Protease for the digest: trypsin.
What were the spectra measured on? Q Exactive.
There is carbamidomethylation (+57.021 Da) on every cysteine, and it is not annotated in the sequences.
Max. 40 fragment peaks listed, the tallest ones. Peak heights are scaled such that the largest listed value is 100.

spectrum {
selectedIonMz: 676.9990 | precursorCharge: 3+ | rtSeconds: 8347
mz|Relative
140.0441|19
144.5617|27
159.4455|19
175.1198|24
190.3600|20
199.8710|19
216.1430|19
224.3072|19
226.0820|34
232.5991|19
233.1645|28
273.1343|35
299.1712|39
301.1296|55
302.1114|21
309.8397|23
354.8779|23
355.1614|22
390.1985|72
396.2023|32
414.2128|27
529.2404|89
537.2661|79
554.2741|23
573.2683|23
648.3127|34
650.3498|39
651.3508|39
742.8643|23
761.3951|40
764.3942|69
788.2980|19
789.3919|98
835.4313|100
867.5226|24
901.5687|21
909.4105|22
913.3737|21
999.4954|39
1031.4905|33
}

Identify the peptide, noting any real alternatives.
HYLDFINQYANLFNEK - 99%

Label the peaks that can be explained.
{"273.13": "a2", "299.17": "internal ANL", "301.13": "b2", "390.20": "y3", "396.20": "b3-H2O", "414.21": "b3", "529.24": "b4", "537.27": "y4", "650.35": "y5", "761.40": "a6", "764.39": "y6", "789.39": "b6", "835.43": "y7", "1031.49": "b8"}

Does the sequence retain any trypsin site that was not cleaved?
No missed sites.

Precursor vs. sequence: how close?
Since the calculated m/z is 676.9987, the error works out to +0.5 ppm.

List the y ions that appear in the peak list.
y3, y4, y5, y6 and y7.

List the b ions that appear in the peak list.
b2, b3, b4, b6 and b8.